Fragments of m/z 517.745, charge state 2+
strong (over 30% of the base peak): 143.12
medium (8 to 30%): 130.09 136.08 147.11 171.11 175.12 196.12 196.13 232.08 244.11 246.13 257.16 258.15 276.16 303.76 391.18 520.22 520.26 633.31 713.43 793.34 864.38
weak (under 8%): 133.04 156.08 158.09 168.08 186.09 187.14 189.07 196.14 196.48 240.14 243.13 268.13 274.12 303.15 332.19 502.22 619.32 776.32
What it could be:
1) GIAC(+57.02)LEDEK, near certain
Modified residues: carbamidomethylation on C4 | Molecular formula: C42H71N11O17S | Matched intensity: 64% | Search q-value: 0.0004 | From protein: Synemin (SYNM, A0A9L0S1K2) | Location: 272-280 | Measured neutral mass: 1033.475 Da | Residues whose order the peaks leave open: G1-I2
Annotation: y1 +K (147.11); y2 +E (276.16); y3 +D (391.18); y4 +E (520.22); y5 +L (633.31); y6 +C(+57.02) (793.34); y7 +A (864.38); b2 +GI (171.11); y1-NH3 (130.09); y2-H2O (258.15); y4-H2O (502.22); y6-NH3 (776.32); a2 (143.12); internal-AC(+57.02) (232.08); internal-LE (243.13); internal-C(+57.02)L-CO (246.13); internal-C(+57.02)L (274.12); imm C(cam) (133.04)

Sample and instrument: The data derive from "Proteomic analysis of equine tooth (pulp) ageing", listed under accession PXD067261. Sample: Equus caballus. Sample details: material: dental pulp of cheek tooth; extract: guanidine hydrochloride extract. Proteins were subjected to digestion with trypsin. Data acquired on Q Exactive HF.